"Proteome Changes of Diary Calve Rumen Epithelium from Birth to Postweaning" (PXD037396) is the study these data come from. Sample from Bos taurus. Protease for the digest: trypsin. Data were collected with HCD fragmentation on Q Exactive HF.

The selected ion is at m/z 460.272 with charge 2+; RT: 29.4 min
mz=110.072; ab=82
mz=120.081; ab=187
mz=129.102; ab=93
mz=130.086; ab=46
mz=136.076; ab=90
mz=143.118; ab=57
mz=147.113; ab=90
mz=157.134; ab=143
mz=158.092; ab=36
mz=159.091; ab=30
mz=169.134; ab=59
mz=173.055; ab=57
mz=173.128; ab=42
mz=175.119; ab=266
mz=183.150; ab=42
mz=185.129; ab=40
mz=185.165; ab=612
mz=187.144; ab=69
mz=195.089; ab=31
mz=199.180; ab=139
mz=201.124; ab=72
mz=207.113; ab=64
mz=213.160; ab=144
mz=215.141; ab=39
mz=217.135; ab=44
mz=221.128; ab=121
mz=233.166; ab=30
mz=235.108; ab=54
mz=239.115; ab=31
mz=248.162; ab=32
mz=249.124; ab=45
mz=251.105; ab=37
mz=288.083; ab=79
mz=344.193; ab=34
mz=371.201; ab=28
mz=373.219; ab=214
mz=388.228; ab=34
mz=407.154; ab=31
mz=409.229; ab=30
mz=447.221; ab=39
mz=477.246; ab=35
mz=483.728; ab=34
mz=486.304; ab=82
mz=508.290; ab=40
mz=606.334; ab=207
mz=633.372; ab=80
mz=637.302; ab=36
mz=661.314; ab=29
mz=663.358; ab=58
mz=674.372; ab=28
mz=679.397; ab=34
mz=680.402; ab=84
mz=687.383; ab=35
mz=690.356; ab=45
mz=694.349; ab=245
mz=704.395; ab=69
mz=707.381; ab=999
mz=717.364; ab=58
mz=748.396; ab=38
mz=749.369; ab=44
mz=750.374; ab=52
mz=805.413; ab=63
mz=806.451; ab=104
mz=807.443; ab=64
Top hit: LVTFANVR
Probability correct: 0.99
Could also be: none
Elemental formula: C42H70N12O11
Calculated mass: 918.5287 Da
Protein's organism: Bos taurus
Fragment ions:
mz=110.072; ab=82; label=n/a
mz=120.081; ab=187; label=immonium F
mz=129.102; ab=93; label=n/a
mz=130.086; ab=46; label=n/a
mz=136.076; ab=90; label=n/a
mz=143.118; ab=57; label=n/a
mz=147.113; ab=90; label=n/a
mz=157.134; ab=143; label=n/a
mz=158.092; ab=36; label=y1-NH3
mz=159.091; ab=30; label=n/a
mz=169.134; ab=59; label=n/a
mz=173.055; ab=57; label=n/a
mz=173.128; ab=42; label=internal VT-CO
mz=175.119; ab=266; label=y1
mz=183.150; ab=42; label=n/a
mz=185.129; ab=40; label=n/a
mz=185.165; ab=612; label=a2
mz=187.144; ab=69; label=n/a
mz=195.089; ab=31; label=n/a
mz=199.180; ab=139; label=n/a
mz=201.124; ab=72; label=internal VT
mz=207.113; ab=64; label=n/a
mz=213.160; ab=144; label=b2
mz=215.141; ab=39; label=n/a
mz=217.135; ab=44; label=n/a
mz=221.128; ab=121; label=internal TF-CO
mz=233.166; ab=30; label=n/a
mz=235.108; ab=54; label=n/a
mz=239.115; ab=31; label=n/a
mz=248.162; ab=32; label=n/a
mz=249.124; ab=45; label=internal TF
mz=251.105; ab=37; label=n/a
mz=288.083; ab=79; label=n/a
mz=344.193; ab=34; label=n/a
mz=371.201; ab=28; label=y3-NH3
mz=373.219; ab=214; label=n/a
mz=388.228; ab=34; label=y3
mz=407.154; ab=31; label=n/a
mz=409.229; ab=30; label=n/a
mz=447.221; ab=39; label=n/a
mz=477.246; ab=35; label=n/a
mz=483.728; ab=34; label=n/a
mz=486.304; ab=82; label=n/a
mz=508.290; ab=40; label=n/a
mz=606.334; ab=207; label=y5
mz=633.372; ab=80; label=n/a
mz=637.302; ab=36; label=n/a
mz=661.314; ab=29; label=n/a
mz=663.358; ab=58; label=n/a
mz=674.372; ab=28; label=n/a
mz=679.397; ab=34; label=n/a
mz=680.402; ab=84; label=n/a
mz=687.383; ab=35; label=n/a
mz=690.356; ab=45; label=y6-NH3
mz=694.349; ab=245; label=n/a
mz=704.395; ab=69; label=n/a
mz=707.381; ab=999; label=y6
mz=717.364; ab=58; label=n/a
mz=748.396; ab=38; label=n/a
mz=749.369; ab=44; label=n/a
mz=750.374; ab=52; label=n/a
mz=805.413; ab=63; label=n/a
mz=806.451; ab=104; label=y7
mz=807.443; ab=64; label=n/a